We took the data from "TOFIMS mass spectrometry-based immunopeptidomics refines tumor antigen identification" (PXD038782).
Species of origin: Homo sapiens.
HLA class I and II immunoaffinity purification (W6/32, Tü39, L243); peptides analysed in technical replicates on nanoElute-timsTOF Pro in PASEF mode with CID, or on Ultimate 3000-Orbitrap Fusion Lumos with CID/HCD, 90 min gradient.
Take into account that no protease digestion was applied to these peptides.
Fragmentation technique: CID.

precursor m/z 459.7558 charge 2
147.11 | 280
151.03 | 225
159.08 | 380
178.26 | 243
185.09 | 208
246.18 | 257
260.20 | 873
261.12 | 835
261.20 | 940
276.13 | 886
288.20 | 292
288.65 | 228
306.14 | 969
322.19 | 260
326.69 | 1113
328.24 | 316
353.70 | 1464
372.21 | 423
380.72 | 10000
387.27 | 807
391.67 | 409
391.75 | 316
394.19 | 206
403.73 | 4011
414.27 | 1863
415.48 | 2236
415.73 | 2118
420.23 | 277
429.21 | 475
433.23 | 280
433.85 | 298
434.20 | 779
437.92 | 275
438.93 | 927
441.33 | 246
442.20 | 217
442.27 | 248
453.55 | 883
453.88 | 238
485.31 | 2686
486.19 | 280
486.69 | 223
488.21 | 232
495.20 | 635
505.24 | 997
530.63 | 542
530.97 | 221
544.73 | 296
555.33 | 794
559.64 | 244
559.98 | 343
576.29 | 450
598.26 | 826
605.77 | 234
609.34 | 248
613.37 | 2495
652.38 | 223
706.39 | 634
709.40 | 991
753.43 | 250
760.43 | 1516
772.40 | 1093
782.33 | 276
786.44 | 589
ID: SAFQAPAVK (secure, 99%)
Modified residues: none
Chemical formula: C42H67N11O12
Calculated mass: 917.4971 Da
Explained intensity: 46%
Cleavages seen: 6 of 8
Observed mass: 917.497 Da
Fragment ions: y1 (147.11) | b2 (159.08) | y2 (246.18) | FQ internal (276.13) | b3 (306.14) | y7-NH3²⁺ (372.21) | y7²⁺ (380.72) | y4 (414.27) | b4 (434.20) | y5 (485.31) | b5-NH3 (488.21) | b5 (505.24) | y6 (613.37) | y7 (760.43) | b8 (772.40)